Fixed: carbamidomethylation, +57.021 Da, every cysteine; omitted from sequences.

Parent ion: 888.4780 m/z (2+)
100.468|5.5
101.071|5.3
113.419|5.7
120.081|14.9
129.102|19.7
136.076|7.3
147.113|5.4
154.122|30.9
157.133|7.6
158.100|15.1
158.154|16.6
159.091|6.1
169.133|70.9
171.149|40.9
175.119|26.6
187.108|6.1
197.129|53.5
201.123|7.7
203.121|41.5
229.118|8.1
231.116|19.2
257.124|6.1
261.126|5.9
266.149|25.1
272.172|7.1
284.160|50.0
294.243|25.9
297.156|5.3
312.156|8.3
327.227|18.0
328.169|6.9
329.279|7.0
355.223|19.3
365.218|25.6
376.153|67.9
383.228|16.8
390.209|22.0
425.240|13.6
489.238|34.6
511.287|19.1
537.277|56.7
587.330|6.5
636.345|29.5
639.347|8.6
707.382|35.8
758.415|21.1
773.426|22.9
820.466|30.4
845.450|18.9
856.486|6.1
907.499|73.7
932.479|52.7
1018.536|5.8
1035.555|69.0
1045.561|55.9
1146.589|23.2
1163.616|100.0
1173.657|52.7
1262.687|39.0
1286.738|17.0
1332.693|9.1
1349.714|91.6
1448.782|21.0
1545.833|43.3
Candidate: MVPVSVQQSLAVFSQR
Assignment confidence: near certain
Modifications: none; Error: +0.8 ppm; Share of listed intensity explained: 62%; Bonds covered: 13 of 15; Protein match: Programmed cell death 6-interacting protein (Pdcd6ip, Q9WU78); Protein positions: 358-373; Neutral mass: 1774.941 Da
Fragment assignments: imm. Q = 101.071, imm. F = 120.081, internal VP-28 = 169.133, y1 = 175.119, internal VS = 187.108, internal VP = 197.129, internal SL = 201.123, a2 = 203.121, b2 = 231.116, internal QQ = 257.124, internal PVS-18 = 266.149, internal PVS = 284.160, b3 = 328.169, internal VPVS = 383.228, y3 = 390.209, internal PVSVQ = 511.287, y4 = 537.277, y5 = 636.345, internal PVSVQQ = 639.347, y6 = 707.382, y14^2+ = 773.426, y7 = 820.466, y8 = 907.499, y9-17 = 1018.536, y9 = 1035.555, y10-17 = 1146.589, y10 = 1163.616, y11 = 1262.687, y12-17 = 1332.693, y12 = 1349.714, y13 = 1448.782, y14 = 1545.833

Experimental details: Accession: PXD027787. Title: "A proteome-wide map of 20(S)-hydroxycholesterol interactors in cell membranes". Biological source: Mus musculus. Recorded for this sample: strain: NIH3T3; material: cell lysate; extract: biotinylated 20(S)-hydroxycholesterol probe pulldown. Cleaved with trypsin. Dissociation method: HCD.